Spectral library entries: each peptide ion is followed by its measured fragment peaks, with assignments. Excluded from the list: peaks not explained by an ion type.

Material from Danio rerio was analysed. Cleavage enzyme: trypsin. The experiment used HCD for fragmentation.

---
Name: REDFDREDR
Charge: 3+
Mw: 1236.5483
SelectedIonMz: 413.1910
peaks:
  157.109: 13  # y1-H2O+
  175.119: 100  # y1+
  286.152: 16  # b2+
  288.149: 51  # y4++
  290.147: 41  # y2+
  384.153: 21  # b3-NH3+
  401.179: 91  # b3+
  407.190: 16  # p-H2O+++
  407.517: 52  # p-NH3+++
  419.197: 94  # y6++
  532.227: 41  # b8++
  541.234: 42  # y8++
  548.250: 21  # b4+
  558.270: 20  # y4-NH3+
  663.275: 34  # b5+
Posterior probability: 98%

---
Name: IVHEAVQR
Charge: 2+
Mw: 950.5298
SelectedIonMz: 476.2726
peaks:
  101.071: 7  # imm(Q)
  110.072: 52  # imm(H)
  175.120: 12  # y1+
  185.166: 21  # a2+
  239.114: 10  # internal HE-CO
  267.110: 16  # internal HE
  350.220: 12  # b3+
  370.197: 100  # y6++
  402.247: 6  # y3+
  419.732: 11  # y7++
  473.285: 35  # y4+
  602.327: 55  # y5+
  739.384: 43  # y6+
  838.456: 6  # y7+
Posterior probability: 99%

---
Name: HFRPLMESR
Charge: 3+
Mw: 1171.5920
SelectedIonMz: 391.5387
peaks:
  158.093: 7  # y1-NH3+
  175.120: 15  # y1+
  183.150: 5  # internal PL-CO
  211.144: 3  # internal PL
  221.122: 10  # b3++
  245.127: 7  # y2-NH3+
  257.141: 7  # a2+
  262.152: 34  # y2+
  285.135: 6  # b2+
  304.178: 9  # internal FR
  326.191: 4  # b5++
  366.690: 6  # y6++
  373.183: 3  # y3-H2O+
  424.210: 13  # b3-NH3+
  436.227: 3  # y7-NH3++
  441.237: 2  # b3+
  444.741: 14  # y7++
  456.232: 7  # b7++
  499.750: 2  # b8++
  509.270: 3  # y8-H2O++
  514.316: 2  # internal FRPL
  518.275: 100  # y8++
  522.234: 21  # y4+
  634.349: 4  # b5-NH3+
  635.317: 7  # y5+
  651.374: 3  # b5+
  732.372: 31  # y6+
  782.415: 3  # b6+
Posterior probability: 99%

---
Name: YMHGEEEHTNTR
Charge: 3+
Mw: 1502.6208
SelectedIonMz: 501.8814
peaks:
  159.077: 11  # internal GE-CO
  167.094: 11  # internal HG-CO
  175.119: 24  # y1+
  187.072: 17  # internal GE
  195.088: 24  # internal HG
  267.118: 52  # a2+
  269.107: 22  # internal MH
  305.657: 30  # y5-H2O++
  370.180: 14  # y6-H2O++
  379.184: 18  # y6++
  390.210: 21  # y3+
  403.847: 87  # y10+++
  432.173: 18  # b3+
  491.258: 100  # y4+
  527.731: 24  # y9-H2O++
  536.736: 60  # y9++
  596.263: 29  # y10-H2O++
  605.266: 60  # y10++
  610.307: 12  # y5-H2O+
  628.318: 33  # y5+
  757.364: 20  # y6+
  886.406: 22  # y7+
  1072.474: 47  # y9+
Posterior probability: 99%

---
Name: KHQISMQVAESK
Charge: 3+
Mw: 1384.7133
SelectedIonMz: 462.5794
peaks:
  147.113: 33  # y1+
  171.114: 13  # internal VA
  173.093: 9  # y3-H2O++
  191.086: 22  # internal SM-CO
  200.140: 10  # internal QV-CO
  201.088: 14  # internal AE
  216.135: 23  # y2-H2O+
  219.082: 10  # internal SM
  228.136: 6  # internal QV
  234.146: 100  # y2+
  249.135: 10  # b2-NH3+
  260.108: 13  # internal MQ
  266.126: 8  # internal HQ
  266.162: 20  # b2+
  288.668: 7  # b5-H2O++
  297.673: 16  # b5++
  322.176: 12  # y6-H2O++
  345.179: 26  # y3-H2O+
  363.189: 28  # y3+
  376.211: 9  # b3-H2O+
  377.195: 26  # b3-NH3+
  394.220: 15  # b3+
  427.223: 9  # b7++
  434.226: 80  # y4+
  466.240: 9  # internal HQIS
  507.307: 11  # b4+
  533.295: 66  # y5+
  576.327: 14  # b5-H2O+
  577.317: 15  # b5-NH3+
  594.338: 27  # b5+
  643.344: 12  # y6-H2O+
  644.327: 53  # y6-NH3+
  661.352: 18  # y6+
  725.379: 15  # b6+
  853.439: 17  # b7+
Posterior probability: 99%

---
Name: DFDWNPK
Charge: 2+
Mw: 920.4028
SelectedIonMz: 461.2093
peaks:
  101.108: 1  # imm(K)
  120.081: 48  # imm(F)
  129.103: 8  # y1-H2O+
  130.087: 2  # y1-NH3+
  147.113: 7  # y1+
  159.092: 7  # imm(W)
  226.156: 7  # y2-H2O+
  235.108: 100  # a2+
  244.166: 53  # y2+
  245.093: 3  # b2-H2O+
  263.103: 7  # b2+
  274.119: 5  # internal DW-CO
  301.130: 2  # internal WN
  302.114: 8  # internal DW
  341.183: 7  # y3-NH3+
  358.209: 11  # y3+
  378.130: 2  # b3+
  416.158: 3  # internal DWN
  527.263: 1  # y4-NH3+
  544.289: 17  # y4+
  641.305: 2  # y5-H2O+
  642.290: 2  # y5-NH3+
  659.316: 41  # y5+
  806.388: 1  # y6+
Posterior probability: 99%